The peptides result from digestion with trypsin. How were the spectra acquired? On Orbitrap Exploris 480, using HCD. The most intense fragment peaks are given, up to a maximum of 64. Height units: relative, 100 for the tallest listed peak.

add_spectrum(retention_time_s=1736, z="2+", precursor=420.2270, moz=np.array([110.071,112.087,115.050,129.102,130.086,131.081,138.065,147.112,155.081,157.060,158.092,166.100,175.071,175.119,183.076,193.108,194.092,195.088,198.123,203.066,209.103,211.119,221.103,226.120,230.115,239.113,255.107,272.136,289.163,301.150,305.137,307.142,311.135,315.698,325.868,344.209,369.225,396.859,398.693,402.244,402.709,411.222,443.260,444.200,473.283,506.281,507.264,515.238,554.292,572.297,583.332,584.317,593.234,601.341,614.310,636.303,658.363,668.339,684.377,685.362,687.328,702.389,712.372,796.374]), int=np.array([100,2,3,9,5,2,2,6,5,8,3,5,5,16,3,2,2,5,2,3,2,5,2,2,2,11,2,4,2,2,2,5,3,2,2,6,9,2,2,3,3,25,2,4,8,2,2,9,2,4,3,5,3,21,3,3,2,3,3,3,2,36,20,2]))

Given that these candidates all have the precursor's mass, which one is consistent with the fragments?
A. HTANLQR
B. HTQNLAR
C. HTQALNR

C. Matching the b and y ions to the spectrum gives 4 for A, 5 for B and 7 for C.

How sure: confident, 99%
Fragment ions: 110.071 (imm H), 702.389 (y6), 411.222 (prec-H2O^2), 601.341 (y5), 175.119 (y1), 239.113 (b2), 473.283 (y4), 211.119 (a2), 584.317 (y5-NH3), 272.136 (y2-NH3), 685.362 (y6-NH3), 158.092 (y1-NH3), 684.377 (y6-H2O), 402.244 (y3), 301.150 (int TQA), 230.115 (int TQ), 112.087 (imm R-NH3), 289.163 (y2), 221.103 (b2-H2O)